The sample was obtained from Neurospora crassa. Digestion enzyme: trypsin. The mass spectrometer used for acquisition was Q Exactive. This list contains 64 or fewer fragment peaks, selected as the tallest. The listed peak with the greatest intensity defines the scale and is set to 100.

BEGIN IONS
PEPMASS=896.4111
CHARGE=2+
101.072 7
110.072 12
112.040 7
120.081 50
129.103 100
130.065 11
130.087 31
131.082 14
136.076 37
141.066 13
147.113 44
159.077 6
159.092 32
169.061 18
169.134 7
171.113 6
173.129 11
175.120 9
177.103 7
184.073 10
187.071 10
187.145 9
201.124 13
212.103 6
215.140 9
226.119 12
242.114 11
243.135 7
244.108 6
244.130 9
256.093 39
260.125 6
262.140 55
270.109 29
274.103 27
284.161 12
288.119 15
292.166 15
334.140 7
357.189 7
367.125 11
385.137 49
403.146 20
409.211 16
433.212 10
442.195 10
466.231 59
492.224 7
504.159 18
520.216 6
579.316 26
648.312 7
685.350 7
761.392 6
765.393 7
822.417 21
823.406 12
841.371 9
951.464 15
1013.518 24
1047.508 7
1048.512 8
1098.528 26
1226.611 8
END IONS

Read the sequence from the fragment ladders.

The precursor's neutral mass is 1790.808 Da, given m/z 896.4111 and charge 2+.

Beginning at water plus a proton (19.018), read the y ions from the C-terminus:
y1 147.113: +128.095 = K
y2 262.140: +115.027 = D
y3 409.211: +147.071 = F
y4 466.231: +57.020 = G
y5 579.316: +113.085 = L/I
y6 765.393: +186.077 = W
y7 822.417: +57.024 = G
y8 951.464: +129.047 = E
y9 1098.528: +147.064 = F
y10 1226.611: +128.083 = K
Step from the final y ion to the whole peptide (MH+): 565.20 = a gap, left open

b series | from N-terminus | start H+ (1.007):
b ion 187.071: +186.064 = maybe W, or A + D, or E + G; order not shown
b ion 288.119: +101.048 = T
b ion 403.146: +115.027 = D
b ion 841.371: +438.225 = a gap, left open

The complement of y 1226.611 lies 163.07 from b 403.146: Y

These steps get as far as <186.064>TDYKFEGWLGFDK, leaving the gaps open. L = Leu or Ile.

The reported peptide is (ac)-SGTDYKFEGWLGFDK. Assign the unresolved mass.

The gap of 186.064 is (ac)-SG, calculated 186.064.
Total: 1790.815 Da calculated, 1790.808 Da from the precursor.

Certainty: 99%
Marked peaks: 147.113 (y1), 262.140 (y2), 409.211 (y3), 466.231 (y4), 579.316 (y5), 765.393 (y6), 822.417 (y7), 951.464 (y8), 1098.528 (y9), 1226.611 (y10), 187.071 (b2), 288.119 (b3), 403.146 (b4), 841.371 (b7), 129.103 (y1-H2O), 130.087 (y1-NH3), 244.130 (y2-H2O), 169.061 (b2-H2O), 270.109 (b3-H2O), 385.137 (b4-H2O), 159.077 (a2), 260.125 (a3), 171.113 (internal LG), 244.108 (internal GW), 256.093 (internal GTD-H2O), 274.103 (internal GTD), 292.166 (internal YK), 334.140 (internal FEG), 433.212 (internal LGFD), 520.216 (internal FEGW), 120.081 (Imm-F), 136.076 (Imm-Y), 159.092 (Imm-W)